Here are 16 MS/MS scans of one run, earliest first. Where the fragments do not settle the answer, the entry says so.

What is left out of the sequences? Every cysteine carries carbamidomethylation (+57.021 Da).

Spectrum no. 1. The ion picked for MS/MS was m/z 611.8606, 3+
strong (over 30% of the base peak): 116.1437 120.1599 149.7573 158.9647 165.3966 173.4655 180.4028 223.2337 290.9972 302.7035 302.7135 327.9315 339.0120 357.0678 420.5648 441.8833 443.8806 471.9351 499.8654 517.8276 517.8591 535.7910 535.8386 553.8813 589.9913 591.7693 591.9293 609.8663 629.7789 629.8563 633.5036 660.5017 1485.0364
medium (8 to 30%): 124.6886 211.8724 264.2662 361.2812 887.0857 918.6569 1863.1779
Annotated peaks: no ion series assigned
Peptide call: no reliable match

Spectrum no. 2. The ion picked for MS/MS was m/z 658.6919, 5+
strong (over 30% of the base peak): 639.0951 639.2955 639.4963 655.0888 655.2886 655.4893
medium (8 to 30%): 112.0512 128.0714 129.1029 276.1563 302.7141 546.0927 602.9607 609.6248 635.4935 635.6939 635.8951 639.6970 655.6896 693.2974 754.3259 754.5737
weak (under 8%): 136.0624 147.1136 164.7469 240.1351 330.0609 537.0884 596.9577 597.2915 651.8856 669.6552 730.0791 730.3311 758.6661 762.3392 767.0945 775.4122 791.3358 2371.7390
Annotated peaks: no ion series assigned
Peptide call: no confident match

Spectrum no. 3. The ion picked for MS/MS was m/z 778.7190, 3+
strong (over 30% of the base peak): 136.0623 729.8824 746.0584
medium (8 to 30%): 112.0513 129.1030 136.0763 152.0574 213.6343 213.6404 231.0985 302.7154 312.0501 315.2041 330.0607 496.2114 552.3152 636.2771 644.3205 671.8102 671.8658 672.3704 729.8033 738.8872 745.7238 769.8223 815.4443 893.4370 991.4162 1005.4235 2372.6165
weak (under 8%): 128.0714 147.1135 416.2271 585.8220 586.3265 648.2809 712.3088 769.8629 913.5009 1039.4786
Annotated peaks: no ion series assigned
Peptide call: no peptide assigned

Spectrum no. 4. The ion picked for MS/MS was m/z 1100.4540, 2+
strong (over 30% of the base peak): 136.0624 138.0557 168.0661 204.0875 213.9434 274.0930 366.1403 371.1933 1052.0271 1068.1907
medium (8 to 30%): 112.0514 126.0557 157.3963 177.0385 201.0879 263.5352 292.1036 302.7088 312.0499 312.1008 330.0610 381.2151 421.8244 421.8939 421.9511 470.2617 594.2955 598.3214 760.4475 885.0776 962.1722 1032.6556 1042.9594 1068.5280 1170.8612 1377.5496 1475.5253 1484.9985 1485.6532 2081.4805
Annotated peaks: no ion series assigned
Peptide call: not identified

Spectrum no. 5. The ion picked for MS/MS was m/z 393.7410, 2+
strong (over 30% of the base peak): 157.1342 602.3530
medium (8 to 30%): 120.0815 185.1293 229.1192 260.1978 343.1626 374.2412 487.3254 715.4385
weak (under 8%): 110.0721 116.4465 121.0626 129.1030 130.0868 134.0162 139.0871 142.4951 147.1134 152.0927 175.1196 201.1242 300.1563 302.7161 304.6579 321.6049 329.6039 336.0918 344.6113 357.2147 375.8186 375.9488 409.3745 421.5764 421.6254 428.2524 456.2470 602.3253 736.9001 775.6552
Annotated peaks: 147.1134 (y1 +K); 260.1978 (y2 +I); 374.2412 (y3 +N); 487.3254 (y4 +I); 602.3530 (y5 +D); 715.4385 (y6 +L); 185.1293 (b2 +AL); 300.1563 (b3 +D); 129.1030 (y1-H2O); 130.0868 (y1-NH3); 357.2147 (y3-NH3); 157.1342 (a2); 201.1242 (int(LD-CO)); 229.1192 (int(LD)); 343.1626 (int(DIN)); 456.2470 (int(LDIN))
Peptide call: ALDINIK
Match probability: 55%
Lower-ranked matches: ALDLNLK 35%

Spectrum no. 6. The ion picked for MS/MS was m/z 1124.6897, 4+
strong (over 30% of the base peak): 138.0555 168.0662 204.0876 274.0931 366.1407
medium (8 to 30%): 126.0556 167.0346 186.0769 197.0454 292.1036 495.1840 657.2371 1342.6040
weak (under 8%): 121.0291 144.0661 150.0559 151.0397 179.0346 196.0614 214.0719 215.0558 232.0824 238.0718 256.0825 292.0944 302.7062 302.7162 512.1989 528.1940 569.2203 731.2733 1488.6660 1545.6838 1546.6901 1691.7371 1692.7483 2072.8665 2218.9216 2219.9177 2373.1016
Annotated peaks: no ion series assigned
Peptide call: none found

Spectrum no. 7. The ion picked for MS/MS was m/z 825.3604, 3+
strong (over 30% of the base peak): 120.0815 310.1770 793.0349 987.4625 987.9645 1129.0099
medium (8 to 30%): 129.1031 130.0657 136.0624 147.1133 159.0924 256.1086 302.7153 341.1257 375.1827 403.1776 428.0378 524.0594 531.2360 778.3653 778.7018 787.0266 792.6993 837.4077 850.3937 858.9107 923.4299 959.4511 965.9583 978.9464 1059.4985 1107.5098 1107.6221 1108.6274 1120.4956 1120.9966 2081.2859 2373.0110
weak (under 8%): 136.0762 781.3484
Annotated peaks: no ion series assigned
Peptide call: not identified

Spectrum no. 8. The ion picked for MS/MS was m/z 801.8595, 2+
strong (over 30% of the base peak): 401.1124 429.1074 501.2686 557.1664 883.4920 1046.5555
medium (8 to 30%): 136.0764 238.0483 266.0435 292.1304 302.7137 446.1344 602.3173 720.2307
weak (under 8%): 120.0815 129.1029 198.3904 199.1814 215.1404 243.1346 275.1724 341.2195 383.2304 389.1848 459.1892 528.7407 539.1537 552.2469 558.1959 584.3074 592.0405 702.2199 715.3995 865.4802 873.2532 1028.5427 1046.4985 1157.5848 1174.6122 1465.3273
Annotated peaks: no ion series assigned
Peptide call: no peptide assigned

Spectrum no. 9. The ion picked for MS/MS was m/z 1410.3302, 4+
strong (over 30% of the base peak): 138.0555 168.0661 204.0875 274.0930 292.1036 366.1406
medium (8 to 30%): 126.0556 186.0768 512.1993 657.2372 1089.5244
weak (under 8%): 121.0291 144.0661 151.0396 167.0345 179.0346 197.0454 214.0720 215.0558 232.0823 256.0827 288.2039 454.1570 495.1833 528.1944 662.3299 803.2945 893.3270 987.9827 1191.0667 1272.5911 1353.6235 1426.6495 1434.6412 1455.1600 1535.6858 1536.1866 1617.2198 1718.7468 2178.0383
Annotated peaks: no ion series assigned
Peptide call: no confident match

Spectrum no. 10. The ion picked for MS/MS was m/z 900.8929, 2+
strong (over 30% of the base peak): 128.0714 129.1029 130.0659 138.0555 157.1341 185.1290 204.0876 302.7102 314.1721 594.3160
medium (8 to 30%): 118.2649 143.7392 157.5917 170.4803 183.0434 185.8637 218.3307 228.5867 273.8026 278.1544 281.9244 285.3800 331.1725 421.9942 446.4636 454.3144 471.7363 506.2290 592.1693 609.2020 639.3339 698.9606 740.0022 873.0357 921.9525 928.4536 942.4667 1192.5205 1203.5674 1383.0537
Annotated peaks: no ion series assigned
Peptide call: no peptide assigned

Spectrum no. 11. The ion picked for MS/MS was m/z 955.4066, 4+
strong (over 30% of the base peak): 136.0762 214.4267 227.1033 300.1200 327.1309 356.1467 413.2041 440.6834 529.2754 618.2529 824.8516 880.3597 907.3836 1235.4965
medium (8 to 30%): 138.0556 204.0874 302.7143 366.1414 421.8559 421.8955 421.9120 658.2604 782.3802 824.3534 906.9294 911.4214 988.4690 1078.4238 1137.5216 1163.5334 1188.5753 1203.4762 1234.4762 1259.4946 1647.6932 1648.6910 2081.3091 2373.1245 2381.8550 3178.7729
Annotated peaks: no ion series assigned
Peptide call: not identified

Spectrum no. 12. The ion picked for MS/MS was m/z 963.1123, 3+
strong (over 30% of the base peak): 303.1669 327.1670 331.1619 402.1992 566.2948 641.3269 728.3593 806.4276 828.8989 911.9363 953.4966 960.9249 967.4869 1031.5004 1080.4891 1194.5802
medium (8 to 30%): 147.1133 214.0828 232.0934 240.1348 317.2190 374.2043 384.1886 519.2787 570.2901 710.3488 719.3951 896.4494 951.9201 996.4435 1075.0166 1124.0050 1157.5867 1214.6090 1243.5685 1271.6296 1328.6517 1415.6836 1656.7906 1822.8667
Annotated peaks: no ion series assigned
Peptide call: none found

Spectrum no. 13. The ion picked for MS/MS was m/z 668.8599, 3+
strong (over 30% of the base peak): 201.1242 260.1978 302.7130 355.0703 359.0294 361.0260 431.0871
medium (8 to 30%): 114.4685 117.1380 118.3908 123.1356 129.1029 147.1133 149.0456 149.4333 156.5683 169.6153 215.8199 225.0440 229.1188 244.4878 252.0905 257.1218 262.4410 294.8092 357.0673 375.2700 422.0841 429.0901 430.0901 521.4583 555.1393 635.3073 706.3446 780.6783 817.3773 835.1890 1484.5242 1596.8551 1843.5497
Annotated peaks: no ion series assigned
Peptide call: unknown

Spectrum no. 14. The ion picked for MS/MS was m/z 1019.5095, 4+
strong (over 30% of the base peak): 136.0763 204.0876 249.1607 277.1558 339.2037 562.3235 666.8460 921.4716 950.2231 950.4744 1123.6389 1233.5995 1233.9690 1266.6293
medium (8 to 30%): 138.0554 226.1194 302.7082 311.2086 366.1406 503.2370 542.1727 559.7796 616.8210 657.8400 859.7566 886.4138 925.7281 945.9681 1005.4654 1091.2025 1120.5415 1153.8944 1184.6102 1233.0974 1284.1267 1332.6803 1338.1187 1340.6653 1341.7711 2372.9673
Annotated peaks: no ion series assigned
Peptide call: no reliable match

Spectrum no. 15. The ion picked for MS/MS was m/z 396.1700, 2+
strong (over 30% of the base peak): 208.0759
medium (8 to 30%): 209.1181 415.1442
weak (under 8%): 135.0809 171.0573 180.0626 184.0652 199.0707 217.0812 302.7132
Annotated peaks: no ion series assigned
Peptide call: unknown

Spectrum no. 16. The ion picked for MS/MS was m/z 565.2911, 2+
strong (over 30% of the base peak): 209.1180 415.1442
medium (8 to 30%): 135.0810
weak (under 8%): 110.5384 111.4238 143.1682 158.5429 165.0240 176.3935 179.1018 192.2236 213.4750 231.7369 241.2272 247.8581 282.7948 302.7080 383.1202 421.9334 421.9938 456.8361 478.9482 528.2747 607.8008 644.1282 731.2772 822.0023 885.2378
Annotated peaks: no ion series assigned
Peptide call: none found

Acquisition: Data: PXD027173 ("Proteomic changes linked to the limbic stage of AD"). The sample originates from Homo sapiens. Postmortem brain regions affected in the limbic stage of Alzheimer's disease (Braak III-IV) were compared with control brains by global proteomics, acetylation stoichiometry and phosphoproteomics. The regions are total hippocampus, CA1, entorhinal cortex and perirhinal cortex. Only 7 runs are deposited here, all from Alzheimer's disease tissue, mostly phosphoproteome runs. Protease: trypsin. Instrument = Q Exactive HF; fragmentation = HCD.